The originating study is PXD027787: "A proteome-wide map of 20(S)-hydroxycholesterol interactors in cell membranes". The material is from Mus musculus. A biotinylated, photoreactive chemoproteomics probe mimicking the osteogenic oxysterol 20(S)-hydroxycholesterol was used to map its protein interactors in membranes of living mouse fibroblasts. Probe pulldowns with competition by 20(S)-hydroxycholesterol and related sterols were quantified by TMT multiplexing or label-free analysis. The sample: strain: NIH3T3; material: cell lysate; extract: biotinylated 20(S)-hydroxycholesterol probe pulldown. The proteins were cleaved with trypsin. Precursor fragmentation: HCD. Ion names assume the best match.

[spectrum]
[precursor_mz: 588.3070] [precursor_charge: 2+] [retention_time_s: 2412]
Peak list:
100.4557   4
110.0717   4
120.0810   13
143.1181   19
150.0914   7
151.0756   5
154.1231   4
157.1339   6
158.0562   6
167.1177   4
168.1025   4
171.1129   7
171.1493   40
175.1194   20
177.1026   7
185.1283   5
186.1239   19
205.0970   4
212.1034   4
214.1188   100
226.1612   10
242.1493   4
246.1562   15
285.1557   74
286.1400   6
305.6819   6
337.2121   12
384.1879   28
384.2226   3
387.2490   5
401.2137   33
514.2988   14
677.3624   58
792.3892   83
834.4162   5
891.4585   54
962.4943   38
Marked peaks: 143.1181 is internal AV-CO; 157.1339 is internal IA-CO; 171.1129 is internal AV; 175.1194 is y1; 185.1283 is internal IA; 186.1239 is a2; 214.1188 is b2; 285.1557 is b3; 286.1400 is internal AVD; 384.1879 is y3-NH3; 384.2226 is b4; 401.2137 is y3; 514.2988 is y4; 677.3624 is y5; 792.3892 is y6; 891.4585 is y7; 962.4943 is y8
Best hit: [Carbamyl]-GIAVDYLPER [probable]
Modifications: carbamylation on the N-terminus
Elemental formula: C52H82N14O17
Theoretical neutral mass: 1174.5982 Da
Precursor error: +1.0 ppm
Bond coverage: 7 of 9
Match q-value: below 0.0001
Source protein: Prolyl 4-hydroxylase subunit alpha-1 (P4ha1, Q60715)
Residues: 277-286
Neutral mass: 1174.599 Da
Residues whose order the peaks leave open: G1-I2, P8-E9